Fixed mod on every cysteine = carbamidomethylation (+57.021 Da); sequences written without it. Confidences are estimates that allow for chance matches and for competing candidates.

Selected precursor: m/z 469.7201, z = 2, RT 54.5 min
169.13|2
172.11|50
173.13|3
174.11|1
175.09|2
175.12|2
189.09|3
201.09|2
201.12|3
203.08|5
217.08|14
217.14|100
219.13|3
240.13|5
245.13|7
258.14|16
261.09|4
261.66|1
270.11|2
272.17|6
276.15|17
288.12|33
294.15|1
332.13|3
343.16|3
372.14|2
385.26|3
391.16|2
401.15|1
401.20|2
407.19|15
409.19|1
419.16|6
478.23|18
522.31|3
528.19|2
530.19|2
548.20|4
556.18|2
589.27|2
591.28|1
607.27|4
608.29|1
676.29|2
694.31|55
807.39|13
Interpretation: none found
Observed mass: 937.426 Da

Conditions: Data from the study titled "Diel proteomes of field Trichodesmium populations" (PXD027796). Recorded for this sample: organism: Trichodesmium; material: colonies of mixed morphology; setting: open ocean surface, subtropical Atlantic; extract: SDS protein extract, tryptic digest. Cleavage enzyme: trypsin. Instrument used: Q Exactive HF.